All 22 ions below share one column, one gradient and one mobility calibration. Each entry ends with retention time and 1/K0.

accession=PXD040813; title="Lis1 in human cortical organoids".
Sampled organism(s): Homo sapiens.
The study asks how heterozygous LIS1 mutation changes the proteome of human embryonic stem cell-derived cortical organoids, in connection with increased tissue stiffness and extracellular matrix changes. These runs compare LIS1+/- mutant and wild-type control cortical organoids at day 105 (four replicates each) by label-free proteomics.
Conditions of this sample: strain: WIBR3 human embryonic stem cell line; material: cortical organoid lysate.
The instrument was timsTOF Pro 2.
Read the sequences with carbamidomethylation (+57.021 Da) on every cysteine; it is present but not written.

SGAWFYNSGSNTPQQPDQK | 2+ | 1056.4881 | 40.6 min | 1.108
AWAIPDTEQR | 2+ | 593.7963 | 39.0 min | 0.866
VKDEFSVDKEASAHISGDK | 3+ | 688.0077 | 25.5 min | 0.882
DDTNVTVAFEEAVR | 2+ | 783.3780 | 59.7 min | 0.965
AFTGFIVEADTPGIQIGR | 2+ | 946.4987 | 71.3 min | 1.121
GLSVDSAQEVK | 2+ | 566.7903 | 41.1 min | 0.849
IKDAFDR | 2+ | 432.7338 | 9.1 min | 0.760
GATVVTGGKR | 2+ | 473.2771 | 2.4 min | 0.790
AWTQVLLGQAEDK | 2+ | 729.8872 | 56.0 min | 0.998
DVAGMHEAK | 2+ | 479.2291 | 5.5 min | 0.780
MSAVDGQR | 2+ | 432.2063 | 5.2 min | 0.776
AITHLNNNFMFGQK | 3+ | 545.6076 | 43.6 min | 0.752
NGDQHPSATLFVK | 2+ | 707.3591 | 26.5 min | 0.941
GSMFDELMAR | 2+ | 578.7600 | 58.7 min | 0.862
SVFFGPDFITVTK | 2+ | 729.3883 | 72.1 min | 0.955
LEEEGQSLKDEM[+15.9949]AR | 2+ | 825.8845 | 15.0 min | 1.006
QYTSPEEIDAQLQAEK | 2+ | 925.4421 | 46.2 min | 1.087
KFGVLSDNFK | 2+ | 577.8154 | 36.8 min | 0.896
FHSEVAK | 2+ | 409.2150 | 3.6 min | 0.779
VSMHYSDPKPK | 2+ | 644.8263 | 9.5 min | 0.910
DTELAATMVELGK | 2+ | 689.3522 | 58.0 min | 0.991
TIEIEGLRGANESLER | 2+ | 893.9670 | 43.6 min | 1.097